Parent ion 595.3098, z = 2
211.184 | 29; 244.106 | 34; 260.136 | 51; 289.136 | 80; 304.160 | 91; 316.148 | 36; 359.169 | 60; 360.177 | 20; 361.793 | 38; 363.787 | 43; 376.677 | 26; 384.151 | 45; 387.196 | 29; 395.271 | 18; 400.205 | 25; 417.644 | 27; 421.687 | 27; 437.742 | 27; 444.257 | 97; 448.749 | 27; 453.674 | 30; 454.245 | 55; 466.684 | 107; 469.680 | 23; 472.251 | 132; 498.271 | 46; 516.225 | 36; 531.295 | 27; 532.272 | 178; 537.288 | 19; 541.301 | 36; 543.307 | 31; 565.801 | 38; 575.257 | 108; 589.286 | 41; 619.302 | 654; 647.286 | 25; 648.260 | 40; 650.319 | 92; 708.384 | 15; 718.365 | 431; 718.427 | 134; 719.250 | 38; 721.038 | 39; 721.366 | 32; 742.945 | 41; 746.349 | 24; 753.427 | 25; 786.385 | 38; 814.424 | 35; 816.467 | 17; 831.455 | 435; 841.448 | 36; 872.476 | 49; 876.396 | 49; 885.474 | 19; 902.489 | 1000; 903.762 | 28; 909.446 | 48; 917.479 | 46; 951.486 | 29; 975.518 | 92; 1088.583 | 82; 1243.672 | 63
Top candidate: TWALVSIDER
Chance of being right: 99%
Alternative assignments: -
Modified residues: none
Molecular formula: C53H84N14O17
Theoretical neutral mass: 1188.6139 Da
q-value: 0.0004
Precursor neutral mass: 1188.605 Da
Annotated peaks: y2 (304.160), y4 (532.272), y5 (619.302), y6 (718.365), y7 (831.455), y8 (902.489), y9 (1088.583), b3 (359.169), b4 (472.251), y7-NH3 (814.424), y8-NH3 (885.474), b4-H2O (454.245), b7-H2O (753.427), a2 (260.136), a4 (444.257), internal SID (316.148)

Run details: The protease here was trypsin. Data acquired on timsTOF Pro.